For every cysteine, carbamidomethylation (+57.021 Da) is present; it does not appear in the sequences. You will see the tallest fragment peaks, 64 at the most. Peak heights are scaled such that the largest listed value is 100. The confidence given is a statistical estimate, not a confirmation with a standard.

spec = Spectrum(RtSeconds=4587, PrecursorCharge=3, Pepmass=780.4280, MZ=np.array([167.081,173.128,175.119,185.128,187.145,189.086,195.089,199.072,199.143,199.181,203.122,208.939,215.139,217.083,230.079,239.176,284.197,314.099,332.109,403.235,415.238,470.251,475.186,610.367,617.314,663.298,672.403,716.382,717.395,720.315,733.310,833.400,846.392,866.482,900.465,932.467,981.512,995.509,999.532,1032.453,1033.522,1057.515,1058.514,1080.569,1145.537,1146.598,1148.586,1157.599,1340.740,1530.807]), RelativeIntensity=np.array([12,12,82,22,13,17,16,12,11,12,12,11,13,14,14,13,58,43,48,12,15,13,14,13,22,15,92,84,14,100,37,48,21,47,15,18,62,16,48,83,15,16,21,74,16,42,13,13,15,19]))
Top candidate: RNGAFAVPSVFIVDGHPLSSLR, confident
PTMs: none; Molecular formula: C106H167N31O29; Share of listed intensity explained: 42%; Precursor neutral mass: 2338.262 Da
Fragment ions: 175.119 -> y1 +R | 672.403 -> y6 | 866.482 -> y8 +GH | 981.512 -> y9 +D | 1080.569 -> y10 +V | 1340.740 -> y12 +FI | 617.314 -> b6 | 716.382 -> b7 +V | 900.465 -> b9 +PS | 999.532 -> b10 +V | 1146.598 -> b11 +F | 1530.807 -> b15 | 195.089 -> int GH

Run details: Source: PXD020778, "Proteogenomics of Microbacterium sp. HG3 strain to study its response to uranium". The analysed material came from Microbacterium sp. The sample: strain: HG3. Cleaved with trypsin. Data were collected on Q Exactive HF.